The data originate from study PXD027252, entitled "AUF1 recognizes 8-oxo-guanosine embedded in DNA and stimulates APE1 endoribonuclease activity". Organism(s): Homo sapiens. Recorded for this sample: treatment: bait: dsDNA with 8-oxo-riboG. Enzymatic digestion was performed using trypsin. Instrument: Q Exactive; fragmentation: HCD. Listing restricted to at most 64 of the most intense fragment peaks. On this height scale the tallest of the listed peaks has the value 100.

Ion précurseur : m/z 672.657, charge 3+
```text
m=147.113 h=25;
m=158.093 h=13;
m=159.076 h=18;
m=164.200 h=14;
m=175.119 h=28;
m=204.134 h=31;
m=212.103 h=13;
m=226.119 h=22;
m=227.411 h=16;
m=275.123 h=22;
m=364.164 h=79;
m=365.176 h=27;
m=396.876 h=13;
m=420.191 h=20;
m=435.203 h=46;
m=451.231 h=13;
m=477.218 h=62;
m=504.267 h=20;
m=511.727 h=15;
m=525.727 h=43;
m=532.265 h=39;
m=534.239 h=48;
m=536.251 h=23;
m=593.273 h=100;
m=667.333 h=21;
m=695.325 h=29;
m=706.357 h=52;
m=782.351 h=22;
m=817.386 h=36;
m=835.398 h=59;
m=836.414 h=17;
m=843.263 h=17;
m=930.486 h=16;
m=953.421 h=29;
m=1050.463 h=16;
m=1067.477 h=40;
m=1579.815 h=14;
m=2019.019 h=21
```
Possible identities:
- TGVHHYSGNNIELGTAC(cam)GK via the M+1 peak 0.90
Explained intensity: 76%; Cleavages seen: 15 of 18; Precursor neutral mass: 2014.949 Da (M+1 peak)
Matched peaks:
```text
m=147.113 h=25 = y1;
m=158.093 h=13 = n/a;
m=159.076 h=18 = b2;
m=164.200 h=14 = n/a;
m=175.119 h=28 = n/a;
m=204.134 h=31 = y2;
m=212.103 h=13 = n/a;
m=226.119 h=22 = n/a;
m=227.411 h=16 = n/a;
m=275.123 h=22 = HH internal;
m=364.164 h=79 = y3;
m=365.176 h=27 = n/a;
m=396.876 h=13 = n/a;
m=420.191 h=20 = b8 2+;
m=435.203 h=46 = y4;
m=451.231 h=13 = n/a;
m=477.218 h=62 = b9 2+;
m=504.267 h=20 = a5;
m=511.727 h=15 = n/a;
m=525.727 h=43 = b10-NH3 2+;
m=532.265 h=39 = b5;
m=534.239 h=48 = b10 2+;
m=536.251 h=23 = y5;
m=593.273 h=100 = y6;
m=667.333 h=21 = a6;
m=695.325 h=29 = b6;
m=706.357 h=52 = y7;
m=782.351 h=22 = b7;
m=817.386 h=36 = y8-H2O;
m=835.398 h=59 = y8;
m=836.414 h=17 = n/a;
m=843.263 h=17 = n/a;
m=930.486 h=16 = n/a;
m=953.421 h=29 = b9;
m=1050.463 h=16 = n/a;
m=1067.477 h=40 = b10;
m=1579.815 h=14 = n/a;
m=2019.019 h=21 = n/a
```